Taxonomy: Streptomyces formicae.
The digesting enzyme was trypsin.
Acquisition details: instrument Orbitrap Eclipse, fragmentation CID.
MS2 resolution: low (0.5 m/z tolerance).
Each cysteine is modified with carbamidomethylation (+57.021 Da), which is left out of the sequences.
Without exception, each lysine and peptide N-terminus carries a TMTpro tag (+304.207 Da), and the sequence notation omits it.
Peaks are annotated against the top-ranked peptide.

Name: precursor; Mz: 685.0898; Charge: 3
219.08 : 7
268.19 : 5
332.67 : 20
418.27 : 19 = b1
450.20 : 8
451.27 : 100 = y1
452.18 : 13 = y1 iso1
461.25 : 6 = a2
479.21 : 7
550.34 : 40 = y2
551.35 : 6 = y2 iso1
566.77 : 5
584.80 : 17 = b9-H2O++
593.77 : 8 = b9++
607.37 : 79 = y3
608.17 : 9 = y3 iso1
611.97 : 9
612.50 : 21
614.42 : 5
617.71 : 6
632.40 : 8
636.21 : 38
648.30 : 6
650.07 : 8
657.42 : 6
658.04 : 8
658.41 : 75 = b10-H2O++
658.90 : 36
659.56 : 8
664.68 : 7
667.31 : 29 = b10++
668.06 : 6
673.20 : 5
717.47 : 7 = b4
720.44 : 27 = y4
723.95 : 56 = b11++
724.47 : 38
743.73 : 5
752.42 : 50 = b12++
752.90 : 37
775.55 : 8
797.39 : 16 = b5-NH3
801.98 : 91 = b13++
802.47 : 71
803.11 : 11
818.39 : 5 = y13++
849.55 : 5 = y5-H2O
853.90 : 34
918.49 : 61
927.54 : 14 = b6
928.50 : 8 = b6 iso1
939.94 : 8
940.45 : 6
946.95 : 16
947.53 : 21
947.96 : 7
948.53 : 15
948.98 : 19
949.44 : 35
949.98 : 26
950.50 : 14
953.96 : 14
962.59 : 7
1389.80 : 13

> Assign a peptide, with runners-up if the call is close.
IALDPITGTFLGVK
Confidence: almost certain